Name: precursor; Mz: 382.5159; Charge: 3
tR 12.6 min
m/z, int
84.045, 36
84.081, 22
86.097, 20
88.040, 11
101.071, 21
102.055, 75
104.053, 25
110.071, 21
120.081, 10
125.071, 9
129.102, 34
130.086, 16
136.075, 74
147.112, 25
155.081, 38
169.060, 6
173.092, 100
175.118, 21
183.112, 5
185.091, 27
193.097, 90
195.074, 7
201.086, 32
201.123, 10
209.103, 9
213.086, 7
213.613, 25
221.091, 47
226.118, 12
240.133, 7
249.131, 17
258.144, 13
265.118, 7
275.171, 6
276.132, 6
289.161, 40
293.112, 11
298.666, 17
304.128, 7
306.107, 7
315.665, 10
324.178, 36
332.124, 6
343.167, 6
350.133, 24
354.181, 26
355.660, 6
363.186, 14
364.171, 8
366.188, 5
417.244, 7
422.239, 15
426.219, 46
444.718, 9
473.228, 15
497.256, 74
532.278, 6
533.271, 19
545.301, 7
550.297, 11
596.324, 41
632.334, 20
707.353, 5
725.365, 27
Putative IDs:
  AEGYEVAHGGR (0.99)
Mods: none
Elemental formula: C48H72N16O17
Precursor mass error: -0.2 ppm
Bonds covered: 8 of 10
Source protein: Serine/threonine-protein phosphatase 5 (PPP5C, P53041)
Taxon: Homo sapiens
Order not shown by the fragments: A1-E2
Marked peaks: 173.092 = a2, 193.097 = int(GY-CO), 102.055 = imm E, 136.075 = imm Y, 497.256 = y5, 221.091 = int(GY), 426.219 = y4, 596.324 = y6, 289.161 = y3, 84.045 = imm E-H2O, 201.086 = b2, 725.365 = y7, 354.181 = y7-H2O²⁺, 213.613 = y4²⁺, 350.133 = int(EGY), 175.118 = y1, 110.071 = imm H, 249.131 = y5²⁺, 298.666 = y6²⁺, 473.228 = y9²⁺, 363.186 = y7²⁺, 293.112 = int(YE), 209.103 = int(AH), 444.718 = y8²⁺, 265.118 = int(YE-CO), 332.124 = int(EGY-H2O), 707.353 = y7-H2O

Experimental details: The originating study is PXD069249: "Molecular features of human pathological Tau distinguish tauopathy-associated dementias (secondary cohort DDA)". Species of origin: Homo sapiens. Conditions of this sample: material: brain tissue, Brodmann area 39; extract: sarkosyl-insoluble fraction; clinical group: progressive supranuclear palsy. The protein sample was treated with trypsin for digestion. The fragmentation method was HCD, and the measurements were made on Q Exactive HF.